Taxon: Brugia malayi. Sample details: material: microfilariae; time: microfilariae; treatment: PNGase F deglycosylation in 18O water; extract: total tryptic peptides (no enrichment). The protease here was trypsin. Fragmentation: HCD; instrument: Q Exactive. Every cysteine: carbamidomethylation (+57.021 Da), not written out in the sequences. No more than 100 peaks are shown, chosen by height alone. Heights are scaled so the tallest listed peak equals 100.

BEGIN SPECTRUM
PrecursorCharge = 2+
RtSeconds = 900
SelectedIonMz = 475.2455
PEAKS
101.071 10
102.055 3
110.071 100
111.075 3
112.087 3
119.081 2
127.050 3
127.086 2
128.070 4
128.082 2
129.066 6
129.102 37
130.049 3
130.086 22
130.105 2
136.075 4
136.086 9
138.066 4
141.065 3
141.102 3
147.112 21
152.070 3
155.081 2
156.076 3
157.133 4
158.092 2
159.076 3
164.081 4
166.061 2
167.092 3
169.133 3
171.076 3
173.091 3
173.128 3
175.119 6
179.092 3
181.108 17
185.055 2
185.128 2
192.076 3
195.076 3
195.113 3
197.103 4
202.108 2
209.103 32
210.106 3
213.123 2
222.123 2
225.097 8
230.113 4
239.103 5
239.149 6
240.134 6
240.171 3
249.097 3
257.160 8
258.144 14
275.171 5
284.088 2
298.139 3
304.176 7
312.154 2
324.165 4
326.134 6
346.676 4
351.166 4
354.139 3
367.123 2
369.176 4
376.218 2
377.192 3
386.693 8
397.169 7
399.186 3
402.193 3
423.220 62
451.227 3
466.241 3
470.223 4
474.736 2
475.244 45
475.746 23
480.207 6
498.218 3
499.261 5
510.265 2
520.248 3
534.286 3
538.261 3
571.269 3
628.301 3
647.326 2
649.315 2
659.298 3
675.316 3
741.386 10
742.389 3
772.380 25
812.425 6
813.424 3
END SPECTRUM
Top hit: HALESHQK
Certainty: near certain, 99%
Molecular formula: C40H64N14O13
Error: -1.3 ppm
Share of listed intensity explained: 56%
Bond coverage: 7 of 7
From protein: Bm9285 (Bm9285, A0A1U7F3C2)
Protein positions: 197-204
Protein's organism: Brugia malayi
Observed mass: 948.476 Da
Assigned peaks: {"110.071": "immonium H", "475.244": "parent^2+", "129.102": "y1-H2O", "209.103": "b2", "475.746": "parent^2+ M+1", "130.086": "y1-NH3", "147.112": "y1", "181.108": "a2", "258.144": "y2-NH3", "741.386": "y6", "101.071": "immonium Q", "257.160": "y2-H2O", "304.176": "b3-H2O", "812.425": "y7", "275.171": "y2", "499.261": "y4", "538.261": "b5", "813.424": "y7 M+1", "111.075": "immonium H M+1", "742.389": "y6 M+1", "451.227": "b4", "402.193": "b7^2+", "520.248": "b5-H2O", "210.106": "b2 M+1", "102.055": "immonium E", "628.301": "y5", "466.241": "parent-H2O^2+", "675.316": "b6", "354.139": "int. ESH", "130.105": "y1-H2O M+1", "510.265": "a5", "647.326": "a6"}